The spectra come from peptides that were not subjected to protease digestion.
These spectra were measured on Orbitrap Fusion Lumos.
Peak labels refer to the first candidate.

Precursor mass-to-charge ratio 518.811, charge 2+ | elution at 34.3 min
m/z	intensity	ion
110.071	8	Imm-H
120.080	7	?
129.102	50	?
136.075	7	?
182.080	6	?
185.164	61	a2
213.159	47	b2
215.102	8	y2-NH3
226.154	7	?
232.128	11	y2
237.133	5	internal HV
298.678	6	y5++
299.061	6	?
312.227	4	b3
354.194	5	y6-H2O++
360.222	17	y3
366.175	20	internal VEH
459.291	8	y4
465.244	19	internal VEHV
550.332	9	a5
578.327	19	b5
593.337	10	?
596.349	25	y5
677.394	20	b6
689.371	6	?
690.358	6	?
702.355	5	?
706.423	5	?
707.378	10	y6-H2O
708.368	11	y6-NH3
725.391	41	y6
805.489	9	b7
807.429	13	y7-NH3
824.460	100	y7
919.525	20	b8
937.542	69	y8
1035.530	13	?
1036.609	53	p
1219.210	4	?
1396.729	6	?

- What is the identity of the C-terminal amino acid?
  The residue is valine (V).

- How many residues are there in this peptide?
  It contains 9 residues.

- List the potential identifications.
  VLVEHVKNV
Estimated confidence: very strong

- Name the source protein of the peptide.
  Bis(5'-adenosyl)-triphosphatase ENPP4 (ENPP4, Q9Y6X5, Homo sapiens), residues 57 to 65.

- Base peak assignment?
  mz=824.460; ion=y7; description=the last 7 residues (VEHVKNV), charge 1+

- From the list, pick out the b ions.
  b2, b3, b5, b6, b7 and b8.

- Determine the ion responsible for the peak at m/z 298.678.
  Ion y5++ is the peak at m/z 298.678: the last 5 residues (HVKNV), charge 2+.